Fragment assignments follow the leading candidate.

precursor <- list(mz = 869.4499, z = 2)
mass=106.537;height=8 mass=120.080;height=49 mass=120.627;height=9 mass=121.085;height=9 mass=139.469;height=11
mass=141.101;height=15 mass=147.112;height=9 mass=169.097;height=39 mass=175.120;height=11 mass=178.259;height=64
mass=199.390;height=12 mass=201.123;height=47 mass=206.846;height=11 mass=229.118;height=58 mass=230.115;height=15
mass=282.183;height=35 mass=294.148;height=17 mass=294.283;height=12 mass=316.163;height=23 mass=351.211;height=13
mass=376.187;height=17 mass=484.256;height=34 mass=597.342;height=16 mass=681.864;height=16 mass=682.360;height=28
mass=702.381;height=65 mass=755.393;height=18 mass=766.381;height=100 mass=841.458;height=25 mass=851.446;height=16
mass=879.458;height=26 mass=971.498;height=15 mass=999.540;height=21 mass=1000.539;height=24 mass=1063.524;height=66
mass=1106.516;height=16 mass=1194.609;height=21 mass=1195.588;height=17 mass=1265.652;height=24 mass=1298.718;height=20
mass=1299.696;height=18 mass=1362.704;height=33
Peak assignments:
mz,ion
147.112,y1 +K
294.148,y2 +M(ox)
766.381,y6
879.458,y7 +I
1194.609,y9 +LW(ox)
1265.652,y10 +A
1362.704,y11 +P
681.864,y11++
755.393,y12++ +F
229.118,b2 +DL
376.187,b3 +F
702.381,y6-CH4SO
1063.524,y8-H2O
1298.718,y11-CH4SO
201.123,a2
141.101,int. PA-CO
169.097,int. PA
282.183,int. PAL
316.163,int. LW(ox)
484.256,int. PALW(ox)
597.342,int. PALW(ox)I
120.080,imm. F
121.085,imm. F isotope
Proposed sequence: DLFPALW(ox)IPDLFM(ox)K [75%]
Precursor neutral mass: 1736.885 Da

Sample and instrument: Conditions of this sample: organism: Saccharomyces cerevisiae. Proteins were digested with trypsin. These are HCD spectra.